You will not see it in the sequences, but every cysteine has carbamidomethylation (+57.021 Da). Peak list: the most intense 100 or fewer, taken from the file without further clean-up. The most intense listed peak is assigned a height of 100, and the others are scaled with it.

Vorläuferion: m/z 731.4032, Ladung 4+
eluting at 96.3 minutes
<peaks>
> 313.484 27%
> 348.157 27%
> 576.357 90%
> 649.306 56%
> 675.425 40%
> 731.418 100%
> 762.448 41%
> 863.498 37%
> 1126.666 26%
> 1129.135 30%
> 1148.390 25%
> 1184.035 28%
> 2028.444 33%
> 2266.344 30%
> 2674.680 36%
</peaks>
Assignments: 348.16 = int. M(+15.99)SI; 576.36 = y5+; 649.31 = b6-H2O+; 675.43 = y6+; 762.45 = y7+; 863.50 = y8+
ID: YGVM(+15.99)SIPTLLVLKDGEVVETSVGFKPK
Conf.: 60%
Other contenders: none of these (prob. 40%)
Measured neutral mass: 2921.584 Da

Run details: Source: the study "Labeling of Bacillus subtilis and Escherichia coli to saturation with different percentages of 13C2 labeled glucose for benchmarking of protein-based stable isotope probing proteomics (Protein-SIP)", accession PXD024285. Organisms in this study: Escherichia coli and Bacillus subtilis subsp. subtilis 6051-HGW. Enzymatic digestion was performed using trypsin. Precursors were fragmented using HCD; instrument: Q Exactive Plus.